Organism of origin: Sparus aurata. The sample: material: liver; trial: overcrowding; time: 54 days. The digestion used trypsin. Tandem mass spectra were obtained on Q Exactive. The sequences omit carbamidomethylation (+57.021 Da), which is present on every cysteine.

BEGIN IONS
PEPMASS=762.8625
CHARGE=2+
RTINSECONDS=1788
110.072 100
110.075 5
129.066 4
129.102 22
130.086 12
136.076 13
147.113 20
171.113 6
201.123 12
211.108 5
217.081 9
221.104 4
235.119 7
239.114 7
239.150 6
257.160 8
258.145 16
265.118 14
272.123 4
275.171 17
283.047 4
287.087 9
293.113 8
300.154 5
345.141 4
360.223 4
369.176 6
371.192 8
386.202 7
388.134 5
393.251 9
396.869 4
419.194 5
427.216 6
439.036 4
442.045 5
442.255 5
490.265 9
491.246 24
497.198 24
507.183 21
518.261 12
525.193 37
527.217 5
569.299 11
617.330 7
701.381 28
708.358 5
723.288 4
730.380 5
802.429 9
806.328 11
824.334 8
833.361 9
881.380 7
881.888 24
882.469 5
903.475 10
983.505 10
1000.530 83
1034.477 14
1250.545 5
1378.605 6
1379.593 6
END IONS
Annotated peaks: 147.11: y1, 275.17: y2, 491.25: y4, 701.38: y6, 802.43: y7, 903.48: y8, 1000.53: y9, 569.30: y10++, 287.09: b2, 388.13: b3, 525.19: b4, 723.29: b6, 824.33: b7, 1034.48: b9, 1250.55: b11, 1378.61: b12, 129.10: y1-H2O, 130.09: y1-NH3, 257.16: y2-H2O, 258.15: y2-NH3, 386.20: y3-H2O, 983.51: y9-NH3, 507.18: b4-H2O, 806.33: b7-H2O, 497.20: a4, 201.12: int IS, 217.08: int SE, 221.10: int TH-H2O, 235.12: int HP, 239.11: int TH, 300.15: int PTT, 345.14: int SEQ, 427.22: int PISE, 110.07: immonium H
Suggested sequence: (+27.99)-EETHPTTPISEQK (0.85)
Calculated monoisotopic mass: 1523.7104 Da | Mass error: +0.1 ppm | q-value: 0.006 | Source protein: DNA-(apurinic or apyrimidinic site) lyase (rps3, A0A671UC86) | Location: 215-227 | Precursor neutral mass: 1523.710 Da